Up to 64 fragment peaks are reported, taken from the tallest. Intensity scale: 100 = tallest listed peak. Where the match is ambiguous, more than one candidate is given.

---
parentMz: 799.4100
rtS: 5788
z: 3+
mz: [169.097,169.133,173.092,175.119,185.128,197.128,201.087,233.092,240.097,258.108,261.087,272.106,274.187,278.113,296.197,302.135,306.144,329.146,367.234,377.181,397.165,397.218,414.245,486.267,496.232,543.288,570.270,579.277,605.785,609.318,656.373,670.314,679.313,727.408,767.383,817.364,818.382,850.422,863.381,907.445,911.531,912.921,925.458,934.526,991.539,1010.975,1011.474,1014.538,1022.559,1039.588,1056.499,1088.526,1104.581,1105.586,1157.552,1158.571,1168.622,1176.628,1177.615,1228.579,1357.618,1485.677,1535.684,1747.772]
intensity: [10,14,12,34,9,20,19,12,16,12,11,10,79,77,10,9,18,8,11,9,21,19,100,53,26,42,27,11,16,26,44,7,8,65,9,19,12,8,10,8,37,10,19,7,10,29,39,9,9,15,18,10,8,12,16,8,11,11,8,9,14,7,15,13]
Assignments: y4 = 414.245 | y7 = 727.408 | y6 = 656.373 | y5 = 543.288 | y9 = 911.531 | y1 = 175.119 | b11-H2O 2+ = 570.270 | b4 = 496.232 | b5 = 609.318 | b3 = 397.165 | int(AE) = 201.087 | b9 = 925.458 | y4-NH3 = 397.218 | b10 = 1056.499 | int(EQ-H2O) = 240.097 | b11 = 1157.552 | b12-H2O 2+ = 605.785 | y10 = 1039.588 | b13 = 1357.618 | int(EQ) = 258.108 | int(TA) = 173.092 | b11 2+ = 579.277 | y11 = 1168.622 | int(PA) = 169.097 | int(TAE) = 302.135 | y10-NH3 = 1022.559 | b7 = 767.383 | b12 = 1228.579 | int(IA) = 185.128 | b13 2+ = 679.313 | b8-H2O = 850.422 | b9-H2O = 907.445 | int(AEQ) = 329.146 | b13-H2O 2+ = 670.314 | b14 = 1485.677
Call: C(+57.02)VHVIGTTGMTAEQIAALEPAAR
Estimated confidence: 99%
Precursor mass error: +3.9 ppm; Matched intensity: 57%; Backbone bonds with an ion: 15 of 22; Source protein: 4-hydroxy-tetrahydrodipicolinate reductase (dapB, Q5LLT7); Position in protein: 96-118; Species: Ruegeria pomeroyi; Measured neutral mass: 2395.208 Da; Order not fixed by the main ion series: C1-H3, G6-T7, T8-G9, I15-A16, P20-A22

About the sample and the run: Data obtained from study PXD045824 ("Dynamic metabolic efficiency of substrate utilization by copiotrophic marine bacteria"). Species listed for the study: Alteromonas macleodii and Ruegeria pomeroyi DSS-3. Conditions of this sample: strain: DSS-3; material: cells; medium: acetate. Enzymatic digestion was performed using trypsin. The data come from Orbitrap Fusion.